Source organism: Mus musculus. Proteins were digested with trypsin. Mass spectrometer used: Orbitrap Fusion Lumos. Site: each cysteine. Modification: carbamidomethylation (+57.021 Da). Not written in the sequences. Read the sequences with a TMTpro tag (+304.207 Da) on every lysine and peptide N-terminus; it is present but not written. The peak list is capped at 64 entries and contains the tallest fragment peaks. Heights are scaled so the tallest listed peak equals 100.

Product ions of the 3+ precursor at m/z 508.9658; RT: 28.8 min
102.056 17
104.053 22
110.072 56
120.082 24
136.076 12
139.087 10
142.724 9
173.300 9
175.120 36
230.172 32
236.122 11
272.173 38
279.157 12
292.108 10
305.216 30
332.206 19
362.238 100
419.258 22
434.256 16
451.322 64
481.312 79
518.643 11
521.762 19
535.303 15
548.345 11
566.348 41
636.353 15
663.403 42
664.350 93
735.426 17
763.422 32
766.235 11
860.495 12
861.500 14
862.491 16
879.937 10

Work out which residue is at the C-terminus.
Lysine [K].

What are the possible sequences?
ETEVVPDK (secure, 99%)

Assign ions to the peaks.
imm(E) 102.06
tag ion 305.22
y3^2+ 332.21
b1 434.26
y1 451.32
b2 535.30
y2-H2O 548.35
y2 566.35
a3 636.35
y3 663.40
b3 664.35
a4 735.43
b4 763.42
b5 862.49

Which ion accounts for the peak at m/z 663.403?
m/z 663.403 corresponds to y3, i.e. the last 3 residues (PDK), charge 1+.

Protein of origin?
Trophoblast glycoprotein (Tpbg, Q9Z0L0), residues 317 to 324.

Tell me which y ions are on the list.
y1, y2 and y3.

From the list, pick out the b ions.
b1, b2, b3, b4 and b5.